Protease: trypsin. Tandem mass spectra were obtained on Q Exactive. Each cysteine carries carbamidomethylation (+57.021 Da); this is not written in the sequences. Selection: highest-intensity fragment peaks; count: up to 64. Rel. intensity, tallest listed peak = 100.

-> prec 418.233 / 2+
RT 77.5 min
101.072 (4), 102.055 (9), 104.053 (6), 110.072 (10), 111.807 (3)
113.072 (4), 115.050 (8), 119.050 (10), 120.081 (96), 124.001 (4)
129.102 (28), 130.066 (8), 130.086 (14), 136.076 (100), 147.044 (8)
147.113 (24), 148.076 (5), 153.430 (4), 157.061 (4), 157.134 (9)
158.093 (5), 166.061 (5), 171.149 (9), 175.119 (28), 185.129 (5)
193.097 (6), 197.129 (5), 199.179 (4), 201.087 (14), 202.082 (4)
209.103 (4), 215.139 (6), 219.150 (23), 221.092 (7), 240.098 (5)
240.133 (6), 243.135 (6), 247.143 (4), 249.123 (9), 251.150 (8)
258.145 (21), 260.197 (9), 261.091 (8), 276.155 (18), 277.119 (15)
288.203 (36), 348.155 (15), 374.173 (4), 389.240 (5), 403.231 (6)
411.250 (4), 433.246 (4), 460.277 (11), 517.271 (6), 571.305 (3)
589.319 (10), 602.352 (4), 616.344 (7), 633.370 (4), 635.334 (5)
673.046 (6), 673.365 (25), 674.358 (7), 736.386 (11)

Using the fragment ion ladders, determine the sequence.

Neutral mass 834.451 Da (precursor m/z 418.233, 2+).

y ions read from the C-terminal end; the starting point is water plus a proton (19.018):
y1 147.113: +128.095 = K
y2 276.155: +129.042 = E
y3 389.240: +113.085 = L/I
y4 460.277: +71.037 = A
y5 589.319: +129.042 = E
y6 736.386: +147.067 = F
From the final y ion to the whole peptide (MH+): 99.07 = V

The peptide in the match is VFEAIEK, at 834.449 Da by calculation. Telling L from I takes more than these masses.

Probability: 99%
Ions assigned:
y(1)	147.11
y(2)	276.16
y(3)	389.24
y(4)	460.28
y(5)	589.32
y(6)	736.39
b(2)	247.14
y(1)-H2O	129.10
y(1)-NH3	130.09
y(2)-H2O	258.15
y(5)-H2O	571.31
a(2)	219.15
int(FEA)	348.16
E immonium	102.06
F immonium	120.08
Probably co-isolated: YGVNDLR (2+, m/z 418.72): y(1) 175.12, b(2) 221.09, y(2) 288.20, y(3) 403.23, y(4) 517.27, y(5) 616.34, y(6) 673.37